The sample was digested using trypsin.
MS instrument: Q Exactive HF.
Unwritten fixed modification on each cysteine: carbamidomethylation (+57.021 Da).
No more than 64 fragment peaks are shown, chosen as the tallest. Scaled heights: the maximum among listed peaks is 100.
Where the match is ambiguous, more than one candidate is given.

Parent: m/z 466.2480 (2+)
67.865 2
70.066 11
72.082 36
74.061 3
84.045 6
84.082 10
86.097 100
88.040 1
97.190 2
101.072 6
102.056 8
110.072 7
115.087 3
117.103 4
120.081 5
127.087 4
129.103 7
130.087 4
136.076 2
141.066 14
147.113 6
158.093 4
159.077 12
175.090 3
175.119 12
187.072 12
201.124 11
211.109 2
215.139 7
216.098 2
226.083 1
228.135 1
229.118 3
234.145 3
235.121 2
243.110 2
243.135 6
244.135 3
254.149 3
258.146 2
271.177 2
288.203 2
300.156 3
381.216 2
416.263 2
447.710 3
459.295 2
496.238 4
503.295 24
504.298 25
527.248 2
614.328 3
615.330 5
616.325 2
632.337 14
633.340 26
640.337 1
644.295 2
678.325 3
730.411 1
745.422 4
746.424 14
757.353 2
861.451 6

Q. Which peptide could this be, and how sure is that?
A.
- ADLESQLR - 0.99

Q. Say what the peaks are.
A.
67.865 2 ?
70.066 11 ?
72.082 36 ?
74.061 3 ?
84.045 6 E-H2O immonium
84.082 10 ?
86.097 100 L/I immonium
88.040 1 D immonium
97.190 2 ?
101.072 6 Q immonium
102.056 8 E immonium
110.072 7 ?
115.087 3 ?
117.103 4 ?
120.081 5 ?
127.087 4 ?
129.103 7 ?
130.087 4 ?
136.076 2 ?
141.066 14 ?
147.113 6 ?
158.093 4 y1-NH3
159.077 12 a2
175.090 3 ?
175.119 12 y1
187.072 12 b2
201.124 11 int. DL-CO
211.109 2 ?
215.139 7 int. LE-CO
216.098 2 int. SQ
226.083 1 ?
228.135 1 ?
229.118 3 int. DL
234.145 3 ?
235.121 2 ?
243.110 2 ?
243.135 6 int. LE
244.135 3 ?
254.149 3 ?
258.146 2 ?
271.177 2 y2-NH3
288.203 2 y2
300.156 3 b3
381.216 2 ?
416.263 2 y3
447.710 3 ?
459.295 2 ?
496.238 4 ?
503.295 24 y4
504.298 25 ?
527.248 2 ?
614.328 3 y5-H2O
615.330 5 ?
616.325 2 ?
632.337 14 y5
633.340 26 ?
640.337 1 ?
644.295 2 b6
678.325 3 ?
730.411 1 ?
745.422 4 y6
746.424 14 ?
757.353 2 ?
861.451 6 ?